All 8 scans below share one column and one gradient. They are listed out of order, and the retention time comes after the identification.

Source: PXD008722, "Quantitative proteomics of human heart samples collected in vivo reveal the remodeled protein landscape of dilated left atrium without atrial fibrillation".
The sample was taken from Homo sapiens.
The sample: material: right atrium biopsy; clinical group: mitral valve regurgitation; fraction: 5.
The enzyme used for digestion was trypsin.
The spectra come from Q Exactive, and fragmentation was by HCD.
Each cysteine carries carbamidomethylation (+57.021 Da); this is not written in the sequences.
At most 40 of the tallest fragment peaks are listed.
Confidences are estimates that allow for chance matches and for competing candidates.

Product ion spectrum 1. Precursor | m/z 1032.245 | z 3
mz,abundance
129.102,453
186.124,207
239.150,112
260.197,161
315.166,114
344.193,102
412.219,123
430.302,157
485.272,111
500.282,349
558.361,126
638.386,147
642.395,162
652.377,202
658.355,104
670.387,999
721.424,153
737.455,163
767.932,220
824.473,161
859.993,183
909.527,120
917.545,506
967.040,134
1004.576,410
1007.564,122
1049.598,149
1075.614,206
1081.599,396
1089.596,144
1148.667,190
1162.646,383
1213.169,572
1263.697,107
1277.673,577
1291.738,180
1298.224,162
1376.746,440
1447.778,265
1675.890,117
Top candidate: GKASGVGLPGGSLPIKDLAVDSASPVYQAVIK (99%)
Annotation: 260.20 -> y2+, 430.30 -> y4+, 558.36 -> y5+, 721.42 -> y6+, 917.55 -> y8+, 1004.58 -> y9+, 1075.61 -> y10+, 1162.65 -> y11+, 1277.67 -> y12+, 1376.75 -> y13+, 1447.78 -> y14+, 1675.89 -> y16+, 1007.56 -> y19++, 1213.17 -> y24++, 1298.22 -> y26++, 186.12 -> b2+, 344.19 -> b4+, 500.28 -> b6+, 670.39 -> b8+, 1081.60 -> b13+, 1291.74 -> b15+, 767.93 -> b17++, 859.99 -> b19++, 909.53 -> b20++, 967.04 -> b21++, 1089.60 -> b24++, 129.10 -> y1-H2O+, 239.15 -> b3-H2O+, 652.38 -> b8-H2O+, 642.40 -> a8+, 315.17 -> int(ASGV), 412.22 -> int(PGGSL), 638.39 -> int(PIKDLA), 658.36 -> int(PVYQAV)
Eluted at 52.8 min

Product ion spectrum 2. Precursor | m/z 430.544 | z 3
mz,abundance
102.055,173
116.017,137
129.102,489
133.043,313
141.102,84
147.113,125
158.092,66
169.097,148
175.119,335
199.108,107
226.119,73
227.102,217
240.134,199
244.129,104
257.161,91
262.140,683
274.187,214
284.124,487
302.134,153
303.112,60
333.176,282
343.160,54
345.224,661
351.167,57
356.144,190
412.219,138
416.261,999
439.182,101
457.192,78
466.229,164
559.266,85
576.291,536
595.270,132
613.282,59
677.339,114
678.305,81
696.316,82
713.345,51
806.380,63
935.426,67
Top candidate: EKPEETCAAVR (99%)
Annotation: 175.12 -> y1+, 274.19 -> y2+, 345.22 -> y3+, 416.26 -> y4+, 576.29 -> y5+, 677.34 -> y6+, 806.38 -> y7+, 935.43 -> y8+, 613.28 -> b5+, 158.09 -> y1-NH3+, 257.16 -> y2-NH3+, 559.27 -> y5-NH3+, 240.13 -> b2-H2O+, 169.10 -> b3-H2O++, 466.23 -> b4-H2O+, 595.27 -> b5-H2O+, 696.32 -> b6-H2O+, 102.06 -> a1+, 199.11 -> int(PE-CO), 227.10 -> int(PE), 303.11 -> int(CAA), 356.14 -> int(PEE), 457.19 -> int(PEET), 133.04 -> imm(C(cam))
Eluted at 9.7 min

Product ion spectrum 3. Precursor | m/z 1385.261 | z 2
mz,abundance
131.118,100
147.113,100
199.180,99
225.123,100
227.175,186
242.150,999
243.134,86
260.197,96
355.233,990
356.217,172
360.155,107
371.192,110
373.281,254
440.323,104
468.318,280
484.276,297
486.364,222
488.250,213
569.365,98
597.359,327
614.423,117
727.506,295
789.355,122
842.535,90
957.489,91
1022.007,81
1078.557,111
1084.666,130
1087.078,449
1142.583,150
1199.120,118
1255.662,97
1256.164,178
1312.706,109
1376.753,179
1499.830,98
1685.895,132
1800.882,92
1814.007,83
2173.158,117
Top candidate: LQLLEPFDKWDGKDLEDLQILIK (99%)
Annotation: 147.11 -> y1+, 260.20 -> y2+, 373.28 -> y3+, 486.36 -> y4+, 614.42 -> y5+, 727.51 -> y6+, 842.54 -> y7+, 1084.67 -> y9+, 1499.83 -> y13+, 1685.90 -> y14+, 1814.01 -> y15+, 2173.16 -> y18+, 1087.08 -> y18++, 242.15 -> b2+, 355.23 -> b3+, 468.32 -> b4+, 597.36 -> b5+, 1022.01 -> b17++, 1078.56 -> b18++, 1142.58 -> b19++, 1199.12 -> b20++, 1255.66 -> b21++, 1256.16 -> y21-NH3++, 225.12 -> b2-NH3+, 440.32 -> a4+, 569.37 -> a5+, 1376.75 -> parent-NH3++, 199.18 -> int(LL-CO), 227.18 -> int(LL), 243.13 -> int(LE), 356.22 -> int(LLE), 360.16 -> int(PFD), 484.28 -> int(QLLE), 488.25 -> int(PFDK), 789.36 -> int(PFDKWD)
Eluted at 56.4 min

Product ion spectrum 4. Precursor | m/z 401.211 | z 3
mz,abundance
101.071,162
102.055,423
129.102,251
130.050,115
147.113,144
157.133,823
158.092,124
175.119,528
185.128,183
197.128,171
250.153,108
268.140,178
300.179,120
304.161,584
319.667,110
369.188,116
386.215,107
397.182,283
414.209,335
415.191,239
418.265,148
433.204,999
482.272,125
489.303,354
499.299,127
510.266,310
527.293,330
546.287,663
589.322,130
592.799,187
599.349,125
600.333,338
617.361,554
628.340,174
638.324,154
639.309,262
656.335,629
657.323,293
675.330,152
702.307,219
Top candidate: QRELEIEER (99%)
Annotation: 175.12 -> y1+, 304.16 -> y2+, 433.20 -> y3+, 546.29 -> y4+, 675.33 -> y5+, 414.21 -> b3+, 527.29 -> b4+, 656.34 -> b5+, 158.09 -> y1-NH3+, 415.19 -> y3-H2O+, 657.32 -> y5-H2O+, 268.14 -> b2-NH3+, 397.18 -> b3-NH3+, 510.27 -> b4-NH3+, 638.32 -> b5-H2O+, 639.31 -> b5-NH3+, 319.67 -> b5-H2O++, 101.07 -> a1+, 386.22 -> a3+, 499.30 -> a4+, 628.34 -> a5+, 102.06 -> imm(E)
Eluted at 17.0 min

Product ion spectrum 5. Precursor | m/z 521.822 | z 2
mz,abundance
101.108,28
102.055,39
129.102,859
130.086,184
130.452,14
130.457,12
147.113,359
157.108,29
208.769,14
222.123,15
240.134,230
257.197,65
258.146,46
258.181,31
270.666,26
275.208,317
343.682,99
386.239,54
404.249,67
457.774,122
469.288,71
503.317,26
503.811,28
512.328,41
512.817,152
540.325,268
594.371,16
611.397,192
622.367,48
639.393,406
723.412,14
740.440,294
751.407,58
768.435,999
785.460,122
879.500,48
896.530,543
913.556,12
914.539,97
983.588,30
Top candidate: RIAQAVEKK (99%)
Annotation: 147.11 -> y1+, 275.21 -> y2+, 404.25 -> y3+, 503.32 -> y4+, 469.29 -> b4+, 540.33 -> b5+, 270.67 -> b5++, 639.39 -> b6+, 768.44 -> b7+, 896.53 -> b8+, 129.10 -> y1-H2O+, 130.09 -> y1-NH3+, 257.20 -> y2-H2O+, 258.18 -> y2-NH3+, 386.24 -> y3-H2O+, 622.37 -> b6-NH3+, 751.41 -> b7-NH3+, 879.50 -> b8-NH3+, 512.33 -> a5+, 611.40 -> a6+, 740.44 -> a7+, 512.82 -> parent-H2O++, 240.13 -> int(EK-H2O), 258.15 -> int(EK), 101.11 -> imm(K), 102.06 -> imm(E)
Eluted at 5.5 min

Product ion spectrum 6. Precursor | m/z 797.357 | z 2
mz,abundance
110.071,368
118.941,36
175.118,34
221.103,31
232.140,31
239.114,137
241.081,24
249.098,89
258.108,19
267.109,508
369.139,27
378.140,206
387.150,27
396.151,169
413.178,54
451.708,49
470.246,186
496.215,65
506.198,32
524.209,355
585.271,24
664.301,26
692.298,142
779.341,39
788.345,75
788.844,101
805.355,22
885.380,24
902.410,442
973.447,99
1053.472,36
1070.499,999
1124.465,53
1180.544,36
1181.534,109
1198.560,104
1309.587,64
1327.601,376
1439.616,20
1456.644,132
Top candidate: HEEQPAPGYDTHGR (99%)
Annotation: 175.12 -> y1+, 232.14 -> y2+, 470.25 -> y4+, 585.27 -> y5+, 805.36 -> y7+, 902.41 -> y8+, 451.71 -> y8++, 973.45 -> y9+, 1070.50 -> y10+, 1198.56 -> y11+, 1327.60 -> y12+, 664.30 -> y12++, 1456.64 -> y13+, 267.11 -> b2+, 396.15 -> b3+, 524.21 -> b4+, 692.30 -> b6+, 1124.47 -> b10+, 885.38 -> y8-NH3+, 1053.47 -> y10-NH3+, 1180.54 -> y11-H2O+, 1181.53 -> y11-NH3+, 1309.59 -> y12-H2O+, 1439.62 -> y13-NH3+, 249.10 -> b2-H2O+, 378.14 -> b3-H2O+, 506.20 -> b4-H2O+, 496.22 -> b9-H2O++, 239.11 -> a2+, 788.35 -> parent-H2O++, 788.84 -> parent-NH3++, 258.11 -> int(EQ), 369.14 -> int(EEQ-H2O), 387.15 -> int(EEQ), 110.07 -> imm(H)
Eluted at 9.6 min

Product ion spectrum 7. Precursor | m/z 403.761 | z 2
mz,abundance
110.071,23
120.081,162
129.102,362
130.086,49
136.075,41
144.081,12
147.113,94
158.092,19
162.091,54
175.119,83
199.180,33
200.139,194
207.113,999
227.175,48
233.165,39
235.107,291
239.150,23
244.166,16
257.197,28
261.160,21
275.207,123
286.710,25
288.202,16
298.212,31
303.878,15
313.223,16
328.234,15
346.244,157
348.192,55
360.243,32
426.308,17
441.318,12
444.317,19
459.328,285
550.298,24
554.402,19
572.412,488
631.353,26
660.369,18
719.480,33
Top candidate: SFLLAKK (99%)
Annotation: 147.11 -> y1+, 275.21 -> y2+, 346.24 -> y3+, 459.33 -> y4+, 572.41 -> y5+, 286.71 -> y5++, 719.48 -> y6+, 360.24 -> y6++, 235.11 -> b2+, 348.19 -> b3+, 129.10 -> y1-H2O+, 130.09 -> y1-NH3+, 257.20 -> y2-H2O+, 328.23 -> y3-H2O+, 441.32 -> y4-H2O+, 207.11 -> a2+, 199.18 -> int(LL-CO), 200.14 -> int(AK), 227.18 -> int(LL), 233.17 -> int(FL-CO), 261.16 -> int(FL), 298.21 -> int(LLA), 313.22 -> int(LAK), 426.31 -> int(LLAK), 120.08 -> imm(F)
Eluted at 18.8 min

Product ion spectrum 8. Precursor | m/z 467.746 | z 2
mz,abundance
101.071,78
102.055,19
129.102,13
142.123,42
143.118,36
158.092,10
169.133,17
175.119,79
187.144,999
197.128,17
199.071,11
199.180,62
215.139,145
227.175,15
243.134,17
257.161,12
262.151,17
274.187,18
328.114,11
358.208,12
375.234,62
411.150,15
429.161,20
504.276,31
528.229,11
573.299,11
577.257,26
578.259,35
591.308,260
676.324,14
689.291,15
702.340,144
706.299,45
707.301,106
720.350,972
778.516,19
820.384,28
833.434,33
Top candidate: TIESETVR (99%)
Annotation: 175.12 -> y1+, 274.19 -> y2+, 375.23 -> y3+, 504.28 -> y4+, 591.31 -> y5+, 720.35 -> y6+, 833.43 -> y7+, 215.14 -> b2+, 158.09 -> y1-NH3+, 257.16 -> y2-NH3+, 358.21 -> y3-NH3+, 573.30 -> y5-H2O+, 702.34 -> y6-H2O+, 197.13 -> b2-H2O+, 187.14 -> a2+, 243.13 -> int(IE), 102.06 -> imm(E)
Eluted at 13.4 min